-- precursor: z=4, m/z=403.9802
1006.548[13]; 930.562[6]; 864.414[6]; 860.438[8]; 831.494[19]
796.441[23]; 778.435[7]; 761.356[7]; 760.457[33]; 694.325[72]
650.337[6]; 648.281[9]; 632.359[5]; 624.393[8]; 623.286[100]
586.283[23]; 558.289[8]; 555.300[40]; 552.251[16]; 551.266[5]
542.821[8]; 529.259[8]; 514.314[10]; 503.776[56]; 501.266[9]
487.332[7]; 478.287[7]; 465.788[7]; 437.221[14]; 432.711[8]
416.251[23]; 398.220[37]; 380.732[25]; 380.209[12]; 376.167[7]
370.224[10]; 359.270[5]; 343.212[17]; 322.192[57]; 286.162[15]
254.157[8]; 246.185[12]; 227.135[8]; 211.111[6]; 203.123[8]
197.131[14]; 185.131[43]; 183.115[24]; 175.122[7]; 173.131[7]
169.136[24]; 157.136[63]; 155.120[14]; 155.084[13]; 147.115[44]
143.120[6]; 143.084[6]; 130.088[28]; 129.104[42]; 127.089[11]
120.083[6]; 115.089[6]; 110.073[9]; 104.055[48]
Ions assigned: 147.115 y_1 +K, 197.131 y_3^2+ +VF, 760.457 y_6 +PNR, 380.732 y_6^2+, 254.157 y_6^3+, 831.494 y_7 +A, 416.251 y_7^2+, 930.562 y_8 +V, 465.788 y_8^2+, 514.314 y_9^2+ +P, 343.212 y_9^3+, 542.821 y_10^2+ +G, 398.220 b_4, 529.259 b_5 +M, 586.283 b_6 +G, 129.104 y_1-18, 130.088 y_1-17, 380.209 b_4-18, 370.224 a_4, 501.266 a_5, 558.289 a_6, 104.055 Imm-M, 120.083 Imm-F
Candidate peptides:
* RPGSMGPVAPNRVFK | almost certain, 99%
Modified residues: none
Molecular formula: C71H117N23O18S
Precursor mass error: +15.4 ppm
Matched intensity: 37%
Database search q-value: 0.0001

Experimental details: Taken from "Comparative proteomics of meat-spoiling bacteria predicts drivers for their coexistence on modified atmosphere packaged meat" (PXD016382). The sample: material: bacterial cells; medium: meat simulation medium; time: exponential growth phase. The digesting enzyme was trypsin. Spectra were recorded on Q Exactive HF-X using HCD fragmentation.